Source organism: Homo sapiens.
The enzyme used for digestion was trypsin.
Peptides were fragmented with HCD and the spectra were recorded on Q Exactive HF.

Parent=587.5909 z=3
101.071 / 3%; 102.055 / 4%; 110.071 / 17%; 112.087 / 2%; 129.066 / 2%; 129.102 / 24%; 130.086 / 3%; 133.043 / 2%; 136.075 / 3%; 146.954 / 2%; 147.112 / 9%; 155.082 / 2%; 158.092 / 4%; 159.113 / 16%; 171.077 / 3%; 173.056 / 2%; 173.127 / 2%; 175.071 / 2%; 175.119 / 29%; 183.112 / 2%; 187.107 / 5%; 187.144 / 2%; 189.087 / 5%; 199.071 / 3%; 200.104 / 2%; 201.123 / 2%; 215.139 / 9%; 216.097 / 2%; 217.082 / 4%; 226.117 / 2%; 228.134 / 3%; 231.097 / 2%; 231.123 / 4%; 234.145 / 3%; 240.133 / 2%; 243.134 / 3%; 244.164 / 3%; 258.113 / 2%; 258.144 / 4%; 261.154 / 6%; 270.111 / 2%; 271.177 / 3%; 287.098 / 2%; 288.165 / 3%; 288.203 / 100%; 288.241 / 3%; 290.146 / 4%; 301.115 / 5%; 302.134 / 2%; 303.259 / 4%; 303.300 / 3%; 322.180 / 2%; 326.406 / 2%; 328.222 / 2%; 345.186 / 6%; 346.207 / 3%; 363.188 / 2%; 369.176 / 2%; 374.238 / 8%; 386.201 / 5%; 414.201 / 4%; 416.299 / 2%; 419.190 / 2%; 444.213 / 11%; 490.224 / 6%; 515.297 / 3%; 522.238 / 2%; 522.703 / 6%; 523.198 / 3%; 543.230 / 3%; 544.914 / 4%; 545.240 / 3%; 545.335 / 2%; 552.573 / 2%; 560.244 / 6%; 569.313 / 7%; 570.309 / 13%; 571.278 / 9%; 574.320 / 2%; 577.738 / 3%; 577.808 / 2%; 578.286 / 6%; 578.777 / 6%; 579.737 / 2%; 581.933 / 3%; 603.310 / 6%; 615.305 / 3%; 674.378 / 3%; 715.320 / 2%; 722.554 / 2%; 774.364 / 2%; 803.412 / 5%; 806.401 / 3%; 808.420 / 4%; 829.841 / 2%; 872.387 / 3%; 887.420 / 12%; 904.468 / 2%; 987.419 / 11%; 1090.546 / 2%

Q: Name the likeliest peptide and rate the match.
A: SEEEKDSESHLAEDR (confidence 99%)

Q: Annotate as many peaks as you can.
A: 102.055 = immonium E | 110.071 = immonium H | 112.087 = immonium R-NH3 | 158.092 = y1-NH3 | 175.119 = y1 | 189.087 = a2 | 199.071 = b2-H2O | 217.082 = b2 | 290.146 = y2 | 302.134 = b5^2+ | 414.201 = y7^2+ | 419.190 = y3 | 490.224 = y4 | 522.238 = y9^2+ | 579.737 = b10^2+ | 603.310 = y5

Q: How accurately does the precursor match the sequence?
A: The computed m/z is 587.5905; the error is therefore +0.7 ppm.

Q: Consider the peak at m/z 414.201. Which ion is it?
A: Ion y7^2+ is the peak at m/z 414.201: the last 7 residues (SHLAEDR), charge 2+.